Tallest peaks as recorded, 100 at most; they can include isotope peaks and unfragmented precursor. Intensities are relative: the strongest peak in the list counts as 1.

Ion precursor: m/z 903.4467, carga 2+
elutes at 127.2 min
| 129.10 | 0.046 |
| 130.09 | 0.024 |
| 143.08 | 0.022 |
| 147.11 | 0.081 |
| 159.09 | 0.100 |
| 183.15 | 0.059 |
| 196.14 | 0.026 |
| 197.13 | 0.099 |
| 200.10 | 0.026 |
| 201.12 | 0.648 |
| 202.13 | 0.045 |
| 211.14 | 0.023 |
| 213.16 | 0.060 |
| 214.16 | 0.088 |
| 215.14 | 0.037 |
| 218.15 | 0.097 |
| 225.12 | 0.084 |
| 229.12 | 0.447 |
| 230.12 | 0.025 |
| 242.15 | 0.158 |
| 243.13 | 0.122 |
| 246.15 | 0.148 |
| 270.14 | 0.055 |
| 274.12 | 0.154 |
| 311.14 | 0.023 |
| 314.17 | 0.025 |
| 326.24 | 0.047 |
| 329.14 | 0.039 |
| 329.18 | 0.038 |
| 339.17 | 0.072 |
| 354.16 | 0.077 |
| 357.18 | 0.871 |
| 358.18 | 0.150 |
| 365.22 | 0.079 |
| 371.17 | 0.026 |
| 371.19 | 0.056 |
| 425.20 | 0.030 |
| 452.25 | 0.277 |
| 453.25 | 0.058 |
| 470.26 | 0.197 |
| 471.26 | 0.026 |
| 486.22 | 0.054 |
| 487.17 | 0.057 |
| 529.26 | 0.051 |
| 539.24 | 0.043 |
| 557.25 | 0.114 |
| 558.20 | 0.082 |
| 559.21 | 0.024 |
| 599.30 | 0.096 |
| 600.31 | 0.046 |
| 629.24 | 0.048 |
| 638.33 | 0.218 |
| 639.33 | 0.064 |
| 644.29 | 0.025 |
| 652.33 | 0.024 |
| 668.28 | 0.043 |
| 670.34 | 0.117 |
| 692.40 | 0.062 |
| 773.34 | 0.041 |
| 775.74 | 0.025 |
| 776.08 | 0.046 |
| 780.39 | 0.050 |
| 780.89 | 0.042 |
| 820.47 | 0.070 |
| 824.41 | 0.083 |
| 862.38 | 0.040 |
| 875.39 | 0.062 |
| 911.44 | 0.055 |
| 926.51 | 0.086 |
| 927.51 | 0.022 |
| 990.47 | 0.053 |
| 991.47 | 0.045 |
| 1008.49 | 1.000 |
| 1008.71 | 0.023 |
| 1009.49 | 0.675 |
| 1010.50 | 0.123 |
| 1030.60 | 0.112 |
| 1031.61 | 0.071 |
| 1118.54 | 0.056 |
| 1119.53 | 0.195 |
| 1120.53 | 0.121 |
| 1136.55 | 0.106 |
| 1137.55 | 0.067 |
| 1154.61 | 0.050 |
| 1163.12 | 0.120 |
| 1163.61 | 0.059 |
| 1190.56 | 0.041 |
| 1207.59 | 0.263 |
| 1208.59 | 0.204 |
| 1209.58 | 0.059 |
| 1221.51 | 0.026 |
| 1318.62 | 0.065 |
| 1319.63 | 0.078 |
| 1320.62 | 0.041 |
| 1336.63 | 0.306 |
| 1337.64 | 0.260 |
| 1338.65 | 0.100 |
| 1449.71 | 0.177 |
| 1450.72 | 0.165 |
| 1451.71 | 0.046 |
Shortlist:
- DLQIEAQPSWWSFAK (confident, 99%)
Mods: none; Calculated monoisotopic mass: 1804.8784 Da; Precursor mass error: +0.2 ppm; Share of listed intensity explained: 80%; Cleavages seen: 13 of 14; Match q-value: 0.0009; Species: Nematostella vectensis; Precursor neutral mass: 1804.879 Da; Termini: one end was not made by the enzyme; Stretches of unproven order: D1-L2
Fragment ions: 147.11 y1, 218.15 y2, 365.22 y3, 452.25 y4, 638.33 y5, 824.41 y6, 911.44 y7, 1008.49 y8, 1136.55 y9, 1207.59 y10, 1336.63 y11, 1449.71 y12, 229.12 b2, 357.18 b3, 470.26 b4, 599.30 b5, 670.34 b6, 129.10 y1-H2O, 130.09 y1-NH3, 1118.54 y9-H2O, 1119.53 y9-NH3, 1190.56 y10-NH3, 1318.62 y11-H2O, 339.17 b3-H2O, 652.33 b6-H2O, 780.39 b7-H2O, 201.12 a2, 329.18 a3, 200.10 int AQ, 214.16 int LQ-CO, 215.14 int IE-CO, 225.12 int IE-H2O, 242.15 int LQ, 243.13 int IE, 274.12 int SW, 311.14 int EAQ-H2O, 314.17 int IEA, 329.14 int EAQ, 371.19 int QIE, 557.25 int PSWW, 644.29 int PSWWS, 159.09 imm. W, 202.13 a2 13C, 230.12 b2 13C, 358.18 b3 13C, 453.25 y4 13C, 471.26 b4 13C, 600.31 b5 13C, 639.33 y5 13C, 1009.49 y8 13C, 1010.50 y8 13C2, 1120.53 y9-NH3 13C, 1137.55 y9 13C, 1208.59 y10 13C, 1319.63 y11-H2O 13C, 1337.64 y11 13C, 1338.65 y11 13C2, 1450.72 y12 13C, 1451.71 y12 13C2

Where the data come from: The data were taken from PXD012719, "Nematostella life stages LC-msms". Taxon: Nematostella vectensis. Proteolytic enzyme: trypsin. Note that the data were acquired on Q Exactive with HCD fragmentation.